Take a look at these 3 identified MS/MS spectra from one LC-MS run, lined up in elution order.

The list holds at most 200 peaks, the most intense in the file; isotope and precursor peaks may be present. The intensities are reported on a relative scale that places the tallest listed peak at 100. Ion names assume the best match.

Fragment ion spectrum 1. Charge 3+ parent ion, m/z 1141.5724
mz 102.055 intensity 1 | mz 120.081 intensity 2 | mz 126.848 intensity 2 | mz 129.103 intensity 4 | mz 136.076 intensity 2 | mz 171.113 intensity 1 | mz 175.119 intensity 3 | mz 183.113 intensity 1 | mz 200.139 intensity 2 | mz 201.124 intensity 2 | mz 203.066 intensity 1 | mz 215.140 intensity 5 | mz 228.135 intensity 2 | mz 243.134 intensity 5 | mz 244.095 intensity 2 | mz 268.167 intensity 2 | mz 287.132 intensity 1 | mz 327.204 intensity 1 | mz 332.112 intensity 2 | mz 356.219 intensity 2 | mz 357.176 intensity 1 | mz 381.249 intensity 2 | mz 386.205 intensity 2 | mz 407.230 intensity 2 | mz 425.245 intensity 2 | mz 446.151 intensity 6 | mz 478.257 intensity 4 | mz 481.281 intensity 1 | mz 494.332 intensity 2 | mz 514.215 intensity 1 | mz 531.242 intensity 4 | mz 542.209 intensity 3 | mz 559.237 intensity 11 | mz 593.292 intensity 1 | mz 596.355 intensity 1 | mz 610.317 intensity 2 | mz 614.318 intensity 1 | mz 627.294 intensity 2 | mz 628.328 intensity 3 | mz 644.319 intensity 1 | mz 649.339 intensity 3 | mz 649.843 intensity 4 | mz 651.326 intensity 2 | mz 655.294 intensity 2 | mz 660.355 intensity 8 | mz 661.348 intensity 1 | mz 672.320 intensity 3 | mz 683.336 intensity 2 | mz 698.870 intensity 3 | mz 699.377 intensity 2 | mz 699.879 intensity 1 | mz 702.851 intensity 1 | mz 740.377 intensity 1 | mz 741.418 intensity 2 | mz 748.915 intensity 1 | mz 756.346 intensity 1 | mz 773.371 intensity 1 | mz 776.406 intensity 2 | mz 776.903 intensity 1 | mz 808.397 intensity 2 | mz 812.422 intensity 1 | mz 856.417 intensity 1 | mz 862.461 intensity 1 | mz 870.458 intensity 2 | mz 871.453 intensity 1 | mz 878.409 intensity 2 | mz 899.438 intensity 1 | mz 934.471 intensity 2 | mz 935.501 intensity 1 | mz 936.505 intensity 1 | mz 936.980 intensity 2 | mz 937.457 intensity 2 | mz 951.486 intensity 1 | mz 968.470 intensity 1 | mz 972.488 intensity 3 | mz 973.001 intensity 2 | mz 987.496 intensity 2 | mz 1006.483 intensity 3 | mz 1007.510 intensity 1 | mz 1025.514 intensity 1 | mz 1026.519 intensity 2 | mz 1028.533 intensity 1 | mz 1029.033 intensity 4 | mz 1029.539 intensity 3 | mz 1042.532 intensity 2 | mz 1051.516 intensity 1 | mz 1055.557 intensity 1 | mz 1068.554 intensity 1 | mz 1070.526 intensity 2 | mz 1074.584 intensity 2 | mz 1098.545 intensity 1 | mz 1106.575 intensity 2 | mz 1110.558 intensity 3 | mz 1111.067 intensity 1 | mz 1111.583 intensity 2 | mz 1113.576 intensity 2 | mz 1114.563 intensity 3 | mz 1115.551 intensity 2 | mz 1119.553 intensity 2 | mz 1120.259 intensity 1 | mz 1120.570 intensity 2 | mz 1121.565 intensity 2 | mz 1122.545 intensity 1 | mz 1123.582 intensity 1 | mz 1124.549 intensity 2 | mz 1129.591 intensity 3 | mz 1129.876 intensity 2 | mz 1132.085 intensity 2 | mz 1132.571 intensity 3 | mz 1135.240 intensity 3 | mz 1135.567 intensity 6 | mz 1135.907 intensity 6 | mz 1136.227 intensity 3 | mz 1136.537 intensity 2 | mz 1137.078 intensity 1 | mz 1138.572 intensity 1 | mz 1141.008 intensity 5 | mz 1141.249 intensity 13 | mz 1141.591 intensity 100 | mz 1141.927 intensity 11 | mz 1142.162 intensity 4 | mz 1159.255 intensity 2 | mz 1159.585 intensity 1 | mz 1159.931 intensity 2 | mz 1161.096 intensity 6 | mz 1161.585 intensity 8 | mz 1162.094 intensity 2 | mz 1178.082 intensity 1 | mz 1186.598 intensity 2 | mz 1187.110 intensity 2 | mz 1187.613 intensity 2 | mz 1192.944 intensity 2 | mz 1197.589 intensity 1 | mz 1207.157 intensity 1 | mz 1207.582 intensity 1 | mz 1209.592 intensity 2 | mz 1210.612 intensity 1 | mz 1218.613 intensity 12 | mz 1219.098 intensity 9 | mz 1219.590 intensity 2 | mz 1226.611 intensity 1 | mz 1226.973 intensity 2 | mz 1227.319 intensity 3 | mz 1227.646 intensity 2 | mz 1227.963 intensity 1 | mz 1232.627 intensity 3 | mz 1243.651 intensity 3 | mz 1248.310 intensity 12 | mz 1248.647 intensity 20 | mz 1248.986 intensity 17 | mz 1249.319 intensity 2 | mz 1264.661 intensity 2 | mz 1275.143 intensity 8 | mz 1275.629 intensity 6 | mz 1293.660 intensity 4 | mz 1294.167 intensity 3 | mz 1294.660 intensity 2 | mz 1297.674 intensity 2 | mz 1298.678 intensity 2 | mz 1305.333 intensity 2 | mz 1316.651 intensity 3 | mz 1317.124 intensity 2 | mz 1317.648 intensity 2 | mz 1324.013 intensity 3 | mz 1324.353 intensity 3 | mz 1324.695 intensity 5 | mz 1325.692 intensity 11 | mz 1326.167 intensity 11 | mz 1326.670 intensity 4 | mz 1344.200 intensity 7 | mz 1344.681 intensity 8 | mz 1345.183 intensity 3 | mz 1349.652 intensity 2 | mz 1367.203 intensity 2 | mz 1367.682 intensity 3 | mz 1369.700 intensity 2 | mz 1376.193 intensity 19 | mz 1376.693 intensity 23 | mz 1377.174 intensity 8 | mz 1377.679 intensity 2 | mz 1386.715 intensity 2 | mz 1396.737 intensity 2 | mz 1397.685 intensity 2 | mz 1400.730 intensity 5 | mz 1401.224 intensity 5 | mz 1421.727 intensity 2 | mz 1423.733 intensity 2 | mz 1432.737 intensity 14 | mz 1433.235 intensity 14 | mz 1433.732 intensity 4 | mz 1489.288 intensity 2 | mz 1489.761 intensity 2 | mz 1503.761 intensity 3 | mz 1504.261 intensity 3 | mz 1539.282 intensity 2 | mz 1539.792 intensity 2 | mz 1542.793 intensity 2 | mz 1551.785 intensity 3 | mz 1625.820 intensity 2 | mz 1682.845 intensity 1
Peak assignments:
y1 +R	175.119
y3 +M(ox)R	478.257
y4 +D	593.292
y7 +KTE	951.486
y9 +QQ	1207.582
y11(2+) +GT	683.336
y13(2+) +HI	808.397
y16(2+) +SGI	936.980
y17(2+) +A	972.488
y18(2+) +L	1029.033
y19(2+) +Y	1110.558
y20(2+) +T	1161.096
y21(2+) +D	1218.613
y22(2+) +L	1275.143
y23(2+) +T	1325.692
y24(2+) +T	1376.193
y25(2+) +L	1432.737
y26(2+) +L	1489.288
b2 +SD	203.066
b3 +E	332.112
b4 +N	446.151
b5 +L	559.237
b6 +L	672.320
b7 +T	773.371
b9 +TL	987.496
y13-CH4SO(2+)	776.406
y21-CH4SO(2+)	1186.598
y21-H2O(2+)	1209.592
y23-H2O(2+)	1316.651
y24-CH4SO(2+)	1344.200
y24-H2O(2+)	1367.203
y24-NH3(2+)	1367.682
y25-CH4SO(2+)	1400.730
y25-H2O(2+)	1423.733
b5-NH3	542.209
b6-NH3	655.294
b7-NH3	756.346
b8-H2O	856.417
a5	531.242
internal-ENL	357.176
imm(E)	102.055
imm(Y)	136.076
y13-CH4SO(2+) iso1	776.903
y18(2+) iso1	1029.539
y19(2+) iso1	1111.067
y21-CH4SO(2+) iso1	1187.110
y21-CH4SO(2+) iso2	1187.613
y24(2+) iso1	1376.693
y25-CH4SO(2+) iso1	1401.224
y25(2+) iso1	1433.235
y25(2+) iso2	1433.732
Peptide candidates:
1. SDENLLTTLDTYLASGIHIGTQQKTEDM(ox)RR - 0.99

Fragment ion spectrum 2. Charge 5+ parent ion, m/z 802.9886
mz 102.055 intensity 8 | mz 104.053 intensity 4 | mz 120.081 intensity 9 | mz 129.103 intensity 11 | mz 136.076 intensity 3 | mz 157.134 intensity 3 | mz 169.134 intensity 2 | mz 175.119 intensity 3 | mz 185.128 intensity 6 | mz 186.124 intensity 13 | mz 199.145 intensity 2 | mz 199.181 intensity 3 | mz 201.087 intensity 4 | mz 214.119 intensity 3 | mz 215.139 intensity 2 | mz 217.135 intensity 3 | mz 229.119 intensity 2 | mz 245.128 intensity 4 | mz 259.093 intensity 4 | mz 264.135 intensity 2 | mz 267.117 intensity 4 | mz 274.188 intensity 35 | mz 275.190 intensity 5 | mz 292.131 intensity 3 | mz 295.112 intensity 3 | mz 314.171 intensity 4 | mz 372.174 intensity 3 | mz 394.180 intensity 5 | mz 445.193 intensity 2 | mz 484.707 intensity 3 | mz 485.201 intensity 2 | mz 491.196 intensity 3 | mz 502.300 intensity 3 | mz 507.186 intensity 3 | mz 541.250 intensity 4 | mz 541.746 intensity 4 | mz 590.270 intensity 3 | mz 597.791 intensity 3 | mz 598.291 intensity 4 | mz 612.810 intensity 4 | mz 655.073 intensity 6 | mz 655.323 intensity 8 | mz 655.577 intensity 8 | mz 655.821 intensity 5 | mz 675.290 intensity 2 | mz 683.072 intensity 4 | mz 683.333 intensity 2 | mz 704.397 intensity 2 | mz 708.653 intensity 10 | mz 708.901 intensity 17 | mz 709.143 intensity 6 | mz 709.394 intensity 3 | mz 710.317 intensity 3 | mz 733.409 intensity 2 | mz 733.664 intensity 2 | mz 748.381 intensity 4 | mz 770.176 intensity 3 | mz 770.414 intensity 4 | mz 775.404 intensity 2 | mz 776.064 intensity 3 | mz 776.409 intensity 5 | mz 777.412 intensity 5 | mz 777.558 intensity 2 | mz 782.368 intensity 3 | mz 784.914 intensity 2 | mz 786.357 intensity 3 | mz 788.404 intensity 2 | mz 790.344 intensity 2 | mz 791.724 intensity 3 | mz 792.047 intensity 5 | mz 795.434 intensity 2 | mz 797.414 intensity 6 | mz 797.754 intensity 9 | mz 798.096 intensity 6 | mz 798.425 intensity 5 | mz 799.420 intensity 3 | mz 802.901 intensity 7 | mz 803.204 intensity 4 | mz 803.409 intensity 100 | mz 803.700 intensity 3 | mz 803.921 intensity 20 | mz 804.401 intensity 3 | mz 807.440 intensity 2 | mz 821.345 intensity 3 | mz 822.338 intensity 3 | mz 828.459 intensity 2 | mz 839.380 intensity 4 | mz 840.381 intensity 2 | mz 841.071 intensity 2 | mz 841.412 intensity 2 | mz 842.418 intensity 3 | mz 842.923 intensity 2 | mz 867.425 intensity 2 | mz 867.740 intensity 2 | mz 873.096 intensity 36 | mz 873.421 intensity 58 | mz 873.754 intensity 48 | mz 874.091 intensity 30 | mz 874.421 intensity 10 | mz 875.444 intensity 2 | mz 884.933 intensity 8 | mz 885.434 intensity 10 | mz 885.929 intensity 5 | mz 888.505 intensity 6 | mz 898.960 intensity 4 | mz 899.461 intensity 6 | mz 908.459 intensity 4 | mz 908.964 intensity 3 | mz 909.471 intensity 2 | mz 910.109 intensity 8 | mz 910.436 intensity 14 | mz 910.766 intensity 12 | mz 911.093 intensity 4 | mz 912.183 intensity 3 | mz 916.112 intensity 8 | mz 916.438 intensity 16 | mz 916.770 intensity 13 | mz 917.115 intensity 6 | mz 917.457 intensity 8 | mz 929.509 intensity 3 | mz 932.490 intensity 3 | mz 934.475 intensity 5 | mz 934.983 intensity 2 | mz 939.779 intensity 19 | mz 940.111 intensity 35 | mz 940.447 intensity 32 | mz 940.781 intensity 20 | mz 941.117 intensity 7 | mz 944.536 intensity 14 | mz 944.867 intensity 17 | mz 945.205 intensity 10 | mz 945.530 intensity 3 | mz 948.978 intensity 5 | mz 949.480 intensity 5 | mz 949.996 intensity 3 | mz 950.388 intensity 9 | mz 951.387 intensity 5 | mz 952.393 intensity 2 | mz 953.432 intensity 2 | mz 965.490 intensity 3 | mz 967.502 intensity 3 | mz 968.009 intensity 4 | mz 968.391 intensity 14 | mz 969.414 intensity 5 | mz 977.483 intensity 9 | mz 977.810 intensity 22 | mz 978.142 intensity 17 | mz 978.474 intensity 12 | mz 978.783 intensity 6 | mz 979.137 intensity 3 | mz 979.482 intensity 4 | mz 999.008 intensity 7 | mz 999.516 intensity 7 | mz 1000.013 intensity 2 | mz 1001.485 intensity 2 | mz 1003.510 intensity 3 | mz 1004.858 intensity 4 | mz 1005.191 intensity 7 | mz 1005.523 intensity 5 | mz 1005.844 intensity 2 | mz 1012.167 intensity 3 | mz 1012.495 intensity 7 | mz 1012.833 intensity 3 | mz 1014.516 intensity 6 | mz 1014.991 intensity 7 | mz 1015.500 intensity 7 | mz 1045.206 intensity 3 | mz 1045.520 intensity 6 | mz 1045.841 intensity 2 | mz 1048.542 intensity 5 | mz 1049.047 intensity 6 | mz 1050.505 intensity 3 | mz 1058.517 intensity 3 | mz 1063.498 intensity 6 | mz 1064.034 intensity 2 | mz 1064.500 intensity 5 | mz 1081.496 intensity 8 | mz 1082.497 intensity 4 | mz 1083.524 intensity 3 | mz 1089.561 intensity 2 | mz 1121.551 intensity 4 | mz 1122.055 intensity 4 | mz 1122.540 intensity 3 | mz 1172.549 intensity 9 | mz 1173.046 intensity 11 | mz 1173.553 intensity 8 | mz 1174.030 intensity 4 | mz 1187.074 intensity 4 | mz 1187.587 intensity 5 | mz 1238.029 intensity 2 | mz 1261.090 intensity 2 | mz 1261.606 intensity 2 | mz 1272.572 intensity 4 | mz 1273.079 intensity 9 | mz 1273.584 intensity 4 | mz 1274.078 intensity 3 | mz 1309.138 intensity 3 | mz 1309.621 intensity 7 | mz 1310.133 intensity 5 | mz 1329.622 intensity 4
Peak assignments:
y1 +R	175.119
y2 +V	274.188
y4 +ID	502.300
y11(2+)	612.810
y17(2+)	884.933
y18(2+) +K	948.978
y19(2+) +M	1014.516
y20(2+) +V	1064.034
y21(2+) +D	1121.551
y22(2+) +M	1187.074
y22(3+)	791.724
y24(2+) +PF	1309.138
y24(3+)	873.096
y25(3+) +E	916.112
y26(3+) +A	939.779
y27(3+) +I	977.483
b2 +QY	292.131
b6	710.317
b7 +E	839.380
b8 +E	968.391
b9 +I	1081.496
y7-NH3	885.434
b4-NH3	507.186
b7-H2O	821.345
b7-NH3	822.338
b8-H2O	950.388
b9-H2O	1063.498
a2	264.135
internal-IAE	314.171
internal-SVEE	445.193
internal-PFMD	491.196
internal-PFMDV	590.270
imm(E)	102.055
imm(M)	104.053
imm(F)	120.081
imm(Y)	136.076
y2 iso1	275.190
b7 iso1	840.381
y25(3+) iso1	916.438
y25(3+) iso2	916.770
y26(3+) iso1	940.111
y26(3+) iso2	940.447
y26(3+) iso3	940.781
y18(2+) iso1	949.480
b8-H2O iso1	951.387
b8-H2O iso2	952.393
y27(3+) iso1	977.810
y27(3+) iso2	978.142
y27(3+) iso3	978.474
b9-H2O iso1	1064.500
b9 iso1	1082.497
y21(2+) iso1	1122.055
Peptide candidates:
1. QYMTSVEEIIAEPFMDVMKGSSEALHGAGREDIDVR - 0.90

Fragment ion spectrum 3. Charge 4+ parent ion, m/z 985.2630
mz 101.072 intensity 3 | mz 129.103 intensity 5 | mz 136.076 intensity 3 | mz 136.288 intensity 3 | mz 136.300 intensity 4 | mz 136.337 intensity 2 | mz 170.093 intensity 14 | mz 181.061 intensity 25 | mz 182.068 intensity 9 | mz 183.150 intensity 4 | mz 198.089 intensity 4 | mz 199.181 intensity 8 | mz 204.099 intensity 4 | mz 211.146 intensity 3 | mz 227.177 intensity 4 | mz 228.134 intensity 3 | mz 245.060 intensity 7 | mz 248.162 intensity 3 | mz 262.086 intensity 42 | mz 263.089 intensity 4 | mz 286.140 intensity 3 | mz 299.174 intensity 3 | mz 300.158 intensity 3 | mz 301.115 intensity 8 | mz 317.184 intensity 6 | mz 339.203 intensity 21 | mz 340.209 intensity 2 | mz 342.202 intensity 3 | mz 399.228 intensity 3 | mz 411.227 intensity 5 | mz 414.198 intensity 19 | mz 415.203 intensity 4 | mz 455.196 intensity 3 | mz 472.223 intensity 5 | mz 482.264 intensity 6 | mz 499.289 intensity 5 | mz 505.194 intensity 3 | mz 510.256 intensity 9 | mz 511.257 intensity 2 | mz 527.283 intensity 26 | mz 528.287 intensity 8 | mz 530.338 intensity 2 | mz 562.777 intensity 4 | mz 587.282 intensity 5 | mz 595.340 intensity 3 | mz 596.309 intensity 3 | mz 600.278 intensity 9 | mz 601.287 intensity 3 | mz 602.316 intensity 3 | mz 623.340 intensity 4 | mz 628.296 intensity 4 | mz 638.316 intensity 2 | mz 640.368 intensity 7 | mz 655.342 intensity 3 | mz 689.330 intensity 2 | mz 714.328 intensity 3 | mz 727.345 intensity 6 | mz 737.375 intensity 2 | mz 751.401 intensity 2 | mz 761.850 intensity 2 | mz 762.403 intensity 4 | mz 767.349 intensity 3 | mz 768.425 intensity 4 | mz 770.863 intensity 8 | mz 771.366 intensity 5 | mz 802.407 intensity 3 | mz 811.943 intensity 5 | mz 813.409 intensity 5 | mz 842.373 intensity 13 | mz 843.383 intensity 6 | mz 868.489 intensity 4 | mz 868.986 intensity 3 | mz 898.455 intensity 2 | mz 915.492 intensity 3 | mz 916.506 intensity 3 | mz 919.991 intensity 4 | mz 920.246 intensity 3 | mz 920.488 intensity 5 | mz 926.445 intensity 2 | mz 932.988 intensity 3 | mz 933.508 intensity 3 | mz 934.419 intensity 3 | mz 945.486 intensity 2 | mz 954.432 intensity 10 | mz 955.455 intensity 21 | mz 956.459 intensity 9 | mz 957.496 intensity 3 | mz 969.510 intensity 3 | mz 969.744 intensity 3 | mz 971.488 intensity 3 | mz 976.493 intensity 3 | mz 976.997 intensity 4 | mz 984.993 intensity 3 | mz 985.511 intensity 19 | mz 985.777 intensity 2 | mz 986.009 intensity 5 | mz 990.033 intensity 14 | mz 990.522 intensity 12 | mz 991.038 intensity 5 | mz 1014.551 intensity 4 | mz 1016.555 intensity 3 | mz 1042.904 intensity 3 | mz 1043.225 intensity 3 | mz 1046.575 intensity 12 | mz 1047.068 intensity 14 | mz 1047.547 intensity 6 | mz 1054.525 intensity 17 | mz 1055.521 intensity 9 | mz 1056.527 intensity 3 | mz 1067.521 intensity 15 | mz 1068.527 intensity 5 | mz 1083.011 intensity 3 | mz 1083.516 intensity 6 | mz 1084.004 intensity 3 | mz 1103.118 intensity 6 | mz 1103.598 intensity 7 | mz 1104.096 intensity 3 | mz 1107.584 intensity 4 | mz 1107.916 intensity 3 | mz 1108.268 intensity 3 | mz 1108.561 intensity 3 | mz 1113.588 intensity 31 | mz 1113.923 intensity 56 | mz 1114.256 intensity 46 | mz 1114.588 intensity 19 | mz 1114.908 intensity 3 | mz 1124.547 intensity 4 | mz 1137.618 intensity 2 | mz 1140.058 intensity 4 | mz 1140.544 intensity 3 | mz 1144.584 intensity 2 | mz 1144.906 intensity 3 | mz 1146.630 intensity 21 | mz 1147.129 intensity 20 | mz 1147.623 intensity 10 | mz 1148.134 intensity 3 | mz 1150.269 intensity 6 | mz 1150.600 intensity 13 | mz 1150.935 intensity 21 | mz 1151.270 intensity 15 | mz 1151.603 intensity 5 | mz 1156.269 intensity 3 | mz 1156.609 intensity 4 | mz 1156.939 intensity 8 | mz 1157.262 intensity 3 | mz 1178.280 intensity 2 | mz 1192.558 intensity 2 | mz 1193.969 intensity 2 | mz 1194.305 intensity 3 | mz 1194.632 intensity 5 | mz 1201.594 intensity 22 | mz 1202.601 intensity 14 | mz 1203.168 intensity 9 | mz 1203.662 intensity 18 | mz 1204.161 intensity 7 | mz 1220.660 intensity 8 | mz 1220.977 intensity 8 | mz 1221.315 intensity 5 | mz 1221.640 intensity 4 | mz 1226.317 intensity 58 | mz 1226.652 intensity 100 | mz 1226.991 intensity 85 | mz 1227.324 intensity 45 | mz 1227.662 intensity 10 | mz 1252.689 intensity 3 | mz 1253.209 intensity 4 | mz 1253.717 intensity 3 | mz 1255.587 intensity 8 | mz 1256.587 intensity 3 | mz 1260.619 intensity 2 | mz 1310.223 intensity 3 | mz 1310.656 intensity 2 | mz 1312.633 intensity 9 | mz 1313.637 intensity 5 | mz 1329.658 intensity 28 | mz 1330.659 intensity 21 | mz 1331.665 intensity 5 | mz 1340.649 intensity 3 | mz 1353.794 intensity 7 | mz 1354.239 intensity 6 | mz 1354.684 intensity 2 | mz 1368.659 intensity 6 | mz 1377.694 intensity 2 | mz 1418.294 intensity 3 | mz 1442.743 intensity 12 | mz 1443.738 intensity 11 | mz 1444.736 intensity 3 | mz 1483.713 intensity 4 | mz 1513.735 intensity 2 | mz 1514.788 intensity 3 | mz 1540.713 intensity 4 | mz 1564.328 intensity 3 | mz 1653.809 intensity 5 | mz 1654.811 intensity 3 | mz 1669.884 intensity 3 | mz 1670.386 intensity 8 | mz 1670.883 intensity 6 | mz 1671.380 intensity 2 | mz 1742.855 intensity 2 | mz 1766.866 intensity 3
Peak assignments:
y9(2+)	530.338
y13(2+)	762.403
y14(2+) +V	811.943
y15(2+) +L	868.489
y16(2+) +E	932.988
y17(2+) +N	990.033
y18(2+) +L	1046.575
y19(2+) +I	1103.118
y20(2+) +S	1146.630
y21(2+) +I	1203.168
y22(2+) +V	1252.689
y23(2+) +D	1310.223
y27(3+)	1042.904
y29(2+) +PD	1669.884
y29(3+)	1113.588
y30(3+) +Q	1156.269
y31(3+) +L	1193.969
y32(3+) +P	1226.317
y32(4+)	919.991
b2 +NM(ox)	262.086
b4 +PL	472.223
b5 +Q	600.278
b13(2+)	767.349
y1-H2O	129.103
y20-H2O(2+)	1137.618
b2-CH4SO	198.089
b2-NH3	245.060
b4-NH3	455.196
b17-H2O(2+)	971.488
internal-VGE	286.140
internal-PLQ	339.203
internal-ELVG	399.228
internal-PDYE	505.194
imm(Q)	101.072
imm(Y)	136.076
b2 iso1	263.089
internal-PLQ iso1	340.209
b5 iso1	601.287
y15(2+) iso1	868.986
y32(4+) iso1	920.246
y18(2+) iso1	1047.068
y29(3+) iso1	1113.923
y29(3+) iso2	1114.256
y29(3+) iso3	1114.588
y20(2+) iso1	1147.129
y20(2+) iso2	1147.623
y20(2+) iso3	1148.134
y30(3+) iso1	1156.609
y30(3+) iso2	1156.939
y31(3+) iso1	1194.305
y31(3+) iso2	1194.632
y21(2+) iso1	1203.662
y21(2+) iso2	1204.161
y32(3+) iso1	1226.652
y32(3+) iso2	1226.991
y32(3+) iso3	1227.324
y29(2+) iso1	1670.386
y29(2+) iso2	1670.883
y29(2+) iso3	1671.380
Peptide candidates:
1. NM(ox)PLQPDYEKSDVISILNELVGEYDRSKIESLVK - 0.90
Likely co-fragmented peptide: IIDNAIQFVIDMNAYTK, 2+, precursor 985.01. Ions: b2 227.177, y2 248.162, b3 342.202, y3 411.227, y4 482.264, b5 527.283, y5 596.309, b6 640.368, y6 727.345, b7 768.425, y7 842.373, b8 915.492, y8 955.455, y9 1054.525, y10 1201.594, y11 1329.658, y12 1442.743, y15 1742.855

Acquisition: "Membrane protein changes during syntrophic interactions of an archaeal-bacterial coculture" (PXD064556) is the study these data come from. The study covers Nitratidesulfovibrio vulgaris str. Hildenborough and Methanococcus maripaludis S2. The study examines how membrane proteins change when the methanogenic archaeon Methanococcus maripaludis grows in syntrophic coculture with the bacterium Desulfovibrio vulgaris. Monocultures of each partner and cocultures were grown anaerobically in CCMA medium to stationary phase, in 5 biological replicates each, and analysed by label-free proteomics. Enzyme used for proteolysis: trypsin. Which instrument and fragmentation? Orbitrap Exploris 480 and HCD.